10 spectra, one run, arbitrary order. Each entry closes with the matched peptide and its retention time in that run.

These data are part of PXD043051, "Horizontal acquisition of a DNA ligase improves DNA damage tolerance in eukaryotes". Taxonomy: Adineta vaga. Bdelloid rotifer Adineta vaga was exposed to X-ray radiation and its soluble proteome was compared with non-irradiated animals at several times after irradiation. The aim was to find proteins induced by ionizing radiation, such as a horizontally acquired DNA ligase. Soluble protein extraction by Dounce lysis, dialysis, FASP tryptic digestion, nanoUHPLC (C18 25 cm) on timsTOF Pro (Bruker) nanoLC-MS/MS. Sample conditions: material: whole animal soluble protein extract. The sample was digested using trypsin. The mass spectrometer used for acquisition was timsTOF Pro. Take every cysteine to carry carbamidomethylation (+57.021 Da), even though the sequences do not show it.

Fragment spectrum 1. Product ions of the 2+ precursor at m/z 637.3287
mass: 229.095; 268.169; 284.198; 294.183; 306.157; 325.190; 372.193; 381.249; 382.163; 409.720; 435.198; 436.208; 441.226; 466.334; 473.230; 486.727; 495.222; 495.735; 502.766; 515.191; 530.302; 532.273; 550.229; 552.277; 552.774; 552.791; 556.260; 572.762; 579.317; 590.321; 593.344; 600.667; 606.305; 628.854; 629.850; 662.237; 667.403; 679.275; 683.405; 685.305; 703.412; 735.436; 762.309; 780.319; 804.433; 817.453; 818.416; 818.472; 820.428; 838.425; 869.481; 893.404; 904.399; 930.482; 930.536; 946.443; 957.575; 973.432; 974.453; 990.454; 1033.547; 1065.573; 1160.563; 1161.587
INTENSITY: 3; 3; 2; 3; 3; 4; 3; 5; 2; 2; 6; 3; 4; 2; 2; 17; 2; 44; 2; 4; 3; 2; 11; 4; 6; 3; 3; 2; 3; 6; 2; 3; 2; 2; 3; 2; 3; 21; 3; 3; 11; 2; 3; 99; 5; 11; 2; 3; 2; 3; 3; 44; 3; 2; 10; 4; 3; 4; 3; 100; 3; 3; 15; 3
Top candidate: IGLPLTEDEMR - very high
Fragment assignments: 284.198 (b_3) | 306.157 (y_2) | 381.249 (b_4) | 435.198 (y_3) | 486.727 (y_8-H2O++) | 495.735 (y_8++) | 550.229 (y_4) | 552.277 (y_9++) | 556.260 (internal PLTED) | 662.237 (y_5-NH3) | 679.275 (y_5) | 685.305 (internal PLTEDE) | 762.309 (y_6-H2O) | 780.319 (y_6) | 893.404 (y_7) | 973.432 (y_8-NH3) | 990.454 (y_8) | 1160.563 (y_10)
Elution time: 57.8 minutes

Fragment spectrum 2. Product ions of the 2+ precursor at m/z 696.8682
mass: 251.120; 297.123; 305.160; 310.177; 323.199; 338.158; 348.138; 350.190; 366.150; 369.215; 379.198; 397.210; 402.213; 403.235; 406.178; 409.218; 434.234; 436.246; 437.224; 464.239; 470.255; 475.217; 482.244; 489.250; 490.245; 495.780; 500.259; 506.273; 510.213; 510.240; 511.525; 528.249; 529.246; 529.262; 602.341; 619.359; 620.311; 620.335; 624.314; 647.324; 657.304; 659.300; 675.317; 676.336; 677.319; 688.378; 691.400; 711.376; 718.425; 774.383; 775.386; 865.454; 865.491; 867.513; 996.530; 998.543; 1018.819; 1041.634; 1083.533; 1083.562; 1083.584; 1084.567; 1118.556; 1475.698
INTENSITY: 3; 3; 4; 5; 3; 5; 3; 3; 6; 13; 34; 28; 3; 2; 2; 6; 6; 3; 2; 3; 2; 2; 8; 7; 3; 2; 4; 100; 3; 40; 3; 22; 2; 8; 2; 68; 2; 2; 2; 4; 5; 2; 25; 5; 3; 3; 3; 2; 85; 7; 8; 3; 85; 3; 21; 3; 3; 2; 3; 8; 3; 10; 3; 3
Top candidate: [Gln->pyro-Glu]-QVVSMFVLPSFR - very high
Fragment assignments: 305.160 (y_2-NH3) | 310.177 (b_3) | 348.138 (internal SMF-H2O) | 366.150 (internal SMF) | 369.215 (a_4) | 379.198 (b_4-H2O) | 397.210 (b_4) | 409.218 (y_3) | 489.250 (y_4-NH3) | 506.273 (y_4) | 510.240 (b_5-H2O) | 528.249 (b_5) | 619.359 (y_5) | 647.324 (a_6) | 657.304 (b_6-H2O) | 675.317 (b_6) | 718.425 (y_6) | 774.383 (b_7) | 865.491 (y_7) | 996.530 (y_8) | 1083.562 (y_9) | 1084.567 (y_9 iso1)
Elution time: 97.6 minutes

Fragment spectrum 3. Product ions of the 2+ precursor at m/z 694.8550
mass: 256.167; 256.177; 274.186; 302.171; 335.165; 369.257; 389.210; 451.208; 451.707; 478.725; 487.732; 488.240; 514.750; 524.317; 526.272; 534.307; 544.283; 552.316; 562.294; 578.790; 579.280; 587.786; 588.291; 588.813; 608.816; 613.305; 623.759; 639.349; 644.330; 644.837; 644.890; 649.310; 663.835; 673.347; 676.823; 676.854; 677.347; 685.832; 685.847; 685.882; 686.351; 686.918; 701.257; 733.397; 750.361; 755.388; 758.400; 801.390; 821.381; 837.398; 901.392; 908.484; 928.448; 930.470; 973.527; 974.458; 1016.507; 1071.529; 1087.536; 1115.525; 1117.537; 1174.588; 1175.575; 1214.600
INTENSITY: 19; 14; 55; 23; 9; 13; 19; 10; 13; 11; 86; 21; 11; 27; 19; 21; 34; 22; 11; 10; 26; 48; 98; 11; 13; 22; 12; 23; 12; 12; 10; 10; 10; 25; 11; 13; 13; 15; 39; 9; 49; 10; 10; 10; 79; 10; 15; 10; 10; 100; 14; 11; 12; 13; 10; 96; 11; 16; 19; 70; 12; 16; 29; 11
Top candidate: TISIHSHSHDVR - very high
Fragment assignments: 256.177 (y_2-H2O) | 274.186 (y_2) | 302.171 (b_3) | 389.210 (y_3) | 478.725 (y_8-H2O++) | 487.732 (y_8++) | 524.317 (a_5) | 526.272 (y_4) | 534.307 (b_5-H2O) | 544.283 (y_9++) | 552.316 (b_5) | 578.790 (y_10-H2O++) | 579.280 (y_10-NH3++) | 587.786 (y_10++) | 613.305 (y_5) | 639.349 (b_6) | 644.330 (y_11++) | 644.837 (y_11++ iso1) | 685.847 (prec-H2O++) | 686.351 (prec-NH3++) | 750.361 (y_6) | 758.400 (b_7-H2O) | 837.398 (y_7) | 974.458 (y_8) | 1087.536 (y_9) | 1115.525 (b_10) | 1174.588 (y_10) | 1214.600 (b_11)
Elution time: 3.0 minutes

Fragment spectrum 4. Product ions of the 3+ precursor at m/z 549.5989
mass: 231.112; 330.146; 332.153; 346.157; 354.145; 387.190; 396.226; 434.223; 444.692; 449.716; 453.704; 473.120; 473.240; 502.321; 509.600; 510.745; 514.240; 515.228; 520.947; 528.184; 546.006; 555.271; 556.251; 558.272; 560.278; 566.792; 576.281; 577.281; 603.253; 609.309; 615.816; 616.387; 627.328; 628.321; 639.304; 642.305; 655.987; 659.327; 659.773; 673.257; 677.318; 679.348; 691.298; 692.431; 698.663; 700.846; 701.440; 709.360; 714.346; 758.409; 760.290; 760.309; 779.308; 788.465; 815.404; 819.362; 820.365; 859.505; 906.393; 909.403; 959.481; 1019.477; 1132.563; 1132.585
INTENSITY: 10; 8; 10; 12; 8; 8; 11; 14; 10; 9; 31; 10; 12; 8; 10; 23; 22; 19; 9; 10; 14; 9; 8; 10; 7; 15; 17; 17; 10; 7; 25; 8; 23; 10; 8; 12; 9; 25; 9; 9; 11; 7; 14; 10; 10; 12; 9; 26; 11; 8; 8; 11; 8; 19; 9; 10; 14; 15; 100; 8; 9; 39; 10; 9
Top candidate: [Gln->pyro-Glu]-QFAGQLISQDHYEK - very high
Fragment assignments: 231.112 (a_2) | 330.146 (b_3) | 346.157 (y_5++) | 444.692 (y_7-H2O++) | 453.704 (y_7++) | 515.228 (b_5) | 558.272 (y_4-H2O) | 566.792 (y_9++) | 576.281 (y_4) | 628.321 (b_6) | 659.327 (y_11++) | 677.318 (b_12-H2O++) | 691.298 (y_5) | 819.362 (y_6) | 906.393 (y_7) | 1019.477 (y_8) | 1132.563 (y_9)
Elution time: 35.5 minutes

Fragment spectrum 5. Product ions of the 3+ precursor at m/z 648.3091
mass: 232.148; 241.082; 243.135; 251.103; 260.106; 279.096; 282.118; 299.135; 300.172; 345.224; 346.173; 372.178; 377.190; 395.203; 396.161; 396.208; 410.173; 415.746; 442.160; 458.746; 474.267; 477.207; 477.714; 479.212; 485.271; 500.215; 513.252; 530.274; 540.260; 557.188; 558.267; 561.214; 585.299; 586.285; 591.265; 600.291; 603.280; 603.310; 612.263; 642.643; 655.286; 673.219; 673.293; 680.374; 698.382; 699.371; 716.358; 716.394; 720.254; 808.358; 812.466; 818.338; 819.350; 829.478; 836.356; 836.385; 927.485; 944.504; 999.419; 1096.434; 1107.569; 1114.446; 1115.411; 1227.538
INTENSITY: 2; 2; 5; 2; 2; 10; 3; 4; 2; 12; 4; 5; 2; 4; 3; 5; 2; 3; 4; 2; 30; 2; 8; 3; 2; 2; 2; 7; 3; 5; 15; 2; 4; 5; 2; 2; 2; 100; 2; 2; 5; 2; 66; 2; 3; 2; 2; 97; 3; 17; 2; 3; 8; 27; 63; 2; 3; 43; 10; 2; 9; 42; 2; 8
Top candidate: HGSIYDYYDILEEIGR - very high
Fragment assignments: 243.135 (internal LE) | 251.103 (internal YD-CO) | 279.096 (internal YD) | 282.118 (b_3) | 345.224 (y_3) | 372.178 (internal LEE) | 377.190 (b_4-H2O) | 395.203 (b_4) | 442.160 (internal YDY) | 474.267 (y_4) | 479.212 (internal SIYD) | 500.215 (b_8++) | 530.274 (a_5) | 540.260 (b_5-H2O) | 557.188 (internal DYYD) | 558.267 (b_5) | 585.299 (y_5-H2O) | 586.285 (y_5-NH3) | 603.310 (y_5) | 655.286 (b_6-H2O) | 673.293 (b_6) | 698.382 (y_6-H2O) | 699.371 (y_6-NH3) | 716.394 (y_6) | 808.358 (a_7) | 829.478 (y_7) | 836.356 (b_7) | 927.485 (y_8-NH3) | 944.504 (y_8) | 999.419 (b_8) | 1096.434 (b_9-H2O) | 1107.569 (y_9) | 1114.446 (b_9) | 1227.538 (b_10)
Elution time: 86.0 minutes

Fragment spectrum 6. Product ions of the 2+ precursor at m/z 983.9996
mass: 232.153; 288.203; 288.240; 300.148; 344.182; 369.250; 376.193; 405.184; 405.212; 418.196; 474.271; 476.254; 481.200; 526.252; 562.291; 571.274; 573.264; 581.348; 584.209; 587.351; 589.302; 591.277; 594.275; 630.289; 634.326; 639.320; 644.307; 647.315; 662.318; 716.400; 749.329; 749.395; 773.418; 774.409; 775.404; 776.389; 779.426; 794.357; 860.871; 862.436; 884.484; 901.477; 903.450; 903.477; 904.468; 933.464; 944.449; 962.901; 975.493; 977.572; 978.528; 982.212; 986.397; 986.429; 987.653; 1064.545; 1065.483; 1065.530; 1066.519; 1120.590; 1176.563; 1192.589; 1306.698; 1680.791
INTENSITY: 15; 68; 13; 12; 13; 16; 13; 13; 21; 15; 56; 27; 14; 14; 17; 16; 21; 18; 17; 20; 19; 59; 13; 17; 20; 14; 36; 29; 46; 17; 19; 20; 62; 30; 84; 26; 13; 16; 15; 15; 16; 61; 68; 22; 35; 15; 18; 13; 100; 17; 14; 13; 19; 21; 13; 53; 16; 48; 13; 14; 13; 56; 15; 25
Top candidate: KFEADAIQYQGEIADIR - very high
Fragment assignments: 288.203 (y_2) | 405.212 (b_3) | 474.271 (y_4) | 476.254 (b_4) | 573.264 (b_5-H2O) | 587.351 (y_5) | 591.277 (b_5) | 634.326 (a_6) | 644.307 (b_6-H2O) | 662.318 (b_6) | 716.400 (y_6) | 773.418 (y_7) | 775.404 (b_7) | 901.477 (y_8) | 903.450 (b_8) | 975.493 (prec-NH3++) | 1064.545 (y_9) | 1066.519 (b_9) | 1176.563 (b_10-H2O) | 1192.589 (y_10)
Elution time: 56.1 minutes

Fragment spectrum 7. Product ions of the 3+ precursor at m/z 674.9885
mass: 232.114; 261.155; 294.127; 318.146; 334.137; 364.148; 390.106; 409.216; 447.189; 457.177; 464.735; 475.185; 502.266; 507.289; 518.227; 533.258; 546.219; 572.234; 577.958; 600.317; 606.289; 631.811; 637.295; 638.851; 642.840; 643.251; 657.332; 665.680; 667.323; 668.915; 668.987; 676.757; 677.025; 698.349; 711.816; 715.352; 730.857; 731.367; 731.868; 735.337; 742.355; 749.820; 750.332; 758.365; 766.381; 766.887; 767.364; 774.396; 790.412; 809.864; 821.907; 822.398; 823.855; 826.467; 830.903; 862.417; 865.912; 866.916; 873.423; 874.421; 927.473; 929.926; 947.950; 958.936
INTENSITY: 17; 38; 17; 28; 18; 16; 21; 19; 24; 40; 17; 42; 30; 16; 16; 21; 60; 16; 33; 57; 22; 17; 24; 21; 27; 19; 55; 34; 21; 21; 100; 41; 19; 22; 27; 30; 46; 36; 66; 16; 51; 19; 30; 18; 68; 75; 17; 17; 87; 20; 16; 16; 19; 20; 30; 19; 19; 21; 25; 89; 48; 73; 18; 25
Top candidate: QFSEAFDTGLHPADFVNK - very high
Fragment assignments: 261.155 (y_2) | 334.137 (internal AFD) | 364.148 (internal FSE) | 475.185 (b_4-NH3) | 507.289 (y_4) | 546.219 (b_5-NH3) | 657.332 (y_12++) | 668.987 (prec-H2O+++) | 730.857 (y_13++) | 749.820 (b_14-H2O++) | 750.332 (b_14-NH3++) | 766.381 (y_14++) | 766.887 (y_14++ iso1) | 790.412 (y_7) | 821.907 (y_15-H2O++) | 822.398 (y_15-NH3++) | 823.855 (b_15-NH3++) | 830.903 (y_15++) | 865.912 (y_16-NH3++) | 874.421 (y_16++) | 927.473 (y_8) | 929.926 (b_17-H2O++) | 947.950 (y_17++)
Elution time: 64.4 minutes

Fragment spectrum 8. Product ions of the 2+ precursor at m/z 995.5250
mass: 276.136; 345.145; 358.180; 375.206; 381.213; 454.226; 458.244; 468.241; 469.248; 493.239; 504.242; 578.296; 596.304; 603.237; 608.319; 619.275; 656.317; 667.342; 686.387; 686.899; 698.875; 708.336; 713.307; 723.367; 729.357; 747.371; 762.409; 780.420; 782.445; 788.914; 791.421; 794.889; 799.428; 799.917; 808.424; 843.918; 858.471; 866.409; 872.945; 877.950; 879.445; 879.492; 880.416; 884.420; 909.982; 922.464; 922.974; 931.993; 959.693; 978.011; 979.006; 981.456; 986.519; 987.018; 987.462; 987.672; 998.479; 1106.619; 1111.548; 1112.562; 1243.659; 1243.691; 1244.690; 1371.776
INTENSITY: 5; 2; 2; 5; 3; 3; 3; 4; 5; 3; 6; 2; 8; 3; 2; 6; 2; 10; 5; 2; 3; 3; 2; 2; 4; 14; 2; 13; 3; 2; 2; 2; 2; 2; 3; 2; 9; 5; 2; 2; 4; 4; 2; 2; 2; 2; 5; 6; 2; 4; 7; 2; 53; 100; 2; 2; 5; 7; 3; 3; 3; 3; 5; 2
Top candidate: QFVEDKHNLVLAQSYAK - very high
Fragment assignments: 276.136 (b_2) | 358.180 (b_3-NH3) | 375.206 (b_3) | 381.213 (y_3) | 468.241 (y_4) | 504.242 (b_4) | 578.296 (y_5-H2O) | 596.304 (y_5) | 619.275 (b_5) | 667.342 (y_6) | 686.387 (y_12++) | 729.357 (b_6-H2O) | 747.371 (b_6) | 762.409 (y_7-H2O) | 780.420 (y_7) | 799.428 (y_14-H2O++) | 799.917 (y_14-NH3++) | 808.424 (y_14++) | 866.409 (b_7-H2O) | 877.950 (b_15-H2O++) | 879.492 (y_8) | 884.420 (b_7) | 922.464 (b_16++) | 922.974 (y_16-NH3++) | 981.456 (b_8-NH3) | 986.519 (prec-H2O++) | 987.018 (prec-NH3++) | 998.479 (b_8) | 1106.619 (y_10) | 1111.548 (b_9) | 1243.691 (y_11) | 1371.776 (y_12)
Elution time: 38.6 minutes

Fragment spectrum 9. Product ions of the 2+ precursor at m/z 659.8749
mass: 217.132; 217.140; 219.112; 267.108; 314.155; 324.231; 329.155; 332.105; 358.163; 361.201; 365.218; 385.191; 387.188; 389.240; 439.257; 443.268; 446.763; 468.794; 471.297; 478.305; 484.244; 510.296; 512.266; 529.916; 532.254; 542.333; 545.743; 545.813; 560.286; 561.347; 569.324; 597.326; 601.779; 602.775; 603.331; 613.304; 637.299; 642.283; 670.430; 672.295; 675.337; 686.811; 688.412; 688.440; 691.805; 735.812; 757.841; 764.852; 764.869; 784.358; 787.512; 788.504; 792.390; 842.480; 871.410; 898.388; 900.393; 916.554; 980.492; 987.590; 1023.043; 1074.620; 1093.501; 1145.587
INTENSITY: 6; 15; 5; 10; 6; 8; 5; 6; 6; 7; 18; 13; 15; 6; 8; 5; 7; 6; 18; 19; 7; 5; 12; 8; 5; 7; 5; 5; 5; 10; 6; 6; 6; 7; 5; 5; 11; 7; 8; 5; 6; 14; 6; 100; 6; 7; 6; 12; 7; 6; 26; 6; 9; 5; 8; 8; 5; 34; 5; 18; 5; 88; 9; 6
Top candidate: MISAEVPILFAK - very high
Fragment assignments: 217.140 (a_2) | 219.112 (internal FA) | 314.155 (b_3-H2O) | 324.231 (internal PIL) | 365.218 (y_3) | 385.191 (b_4-H2O) | 387.188 (internal SAEV) | 439.257 (internal EVPI) | 471.297 (internal PILF) | 478.305 (y_4) | 542.333 (internal PILFA) | 613.304 (b_6-H2O) | 688.440 (y_6) | 787.512 (y_7) | 916.554 (y_8) | 987.590 (y_9) | 1074.620 (y_10)
Elution time: 75.6 minutes

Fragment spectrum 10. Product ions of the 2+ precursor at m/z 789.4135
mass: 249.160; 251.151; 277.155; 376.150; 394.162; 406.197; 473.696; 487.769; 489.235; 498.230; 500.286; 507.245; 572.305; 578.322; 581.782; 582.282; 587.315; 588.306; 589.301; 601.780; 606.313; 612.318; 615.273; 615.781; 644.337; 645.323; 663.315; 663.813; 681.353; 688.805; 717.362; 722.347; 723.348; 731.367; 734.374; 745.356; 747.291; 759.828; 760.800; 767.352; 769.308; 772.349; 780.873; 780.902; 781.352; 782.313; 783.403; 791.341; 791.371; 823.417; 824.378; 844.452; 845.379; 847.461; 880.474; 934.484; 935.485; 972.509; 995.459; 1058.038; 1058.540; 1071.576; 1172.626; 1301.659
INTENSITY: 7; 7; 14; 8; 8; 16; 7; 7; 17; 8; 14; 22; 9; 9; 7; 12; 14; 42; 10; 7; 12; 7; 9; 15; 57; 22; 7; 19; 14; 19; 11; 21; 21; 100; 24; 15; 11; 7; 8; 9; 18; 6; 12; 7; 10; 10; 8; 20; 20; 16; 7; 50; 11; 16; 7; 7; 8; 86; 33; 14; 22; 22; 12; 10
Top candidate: IYETVQISGSPEVR - very high
Fragment assignments: 249.160 (a_2) | 277.155 (b_2) | 376.150 (internal YET-H2O) | 394.162 (internal YET) | 406.197 (b_3) | 489.235 (b_4-H2O) | 500.286 (y_4) | 507.245 (b_4) | 578.322 (a_5) | 587.315 (y_5) | 588.306 (b_5-H2O) | 606.313 (b_5) | 644.337 (y_6) | 731.367 (y_7) | 734.374 (b_6) | 780.902 (prec-NH3++) | 844.452 (y_8) | 847.461 (b_7) | 934.484 (b_8) | 972.509 (y_9) | 1071.576 (y_10) | 1172.626 (y_11) | 1301.659 (y_12)
Elution time: 45.5 minutes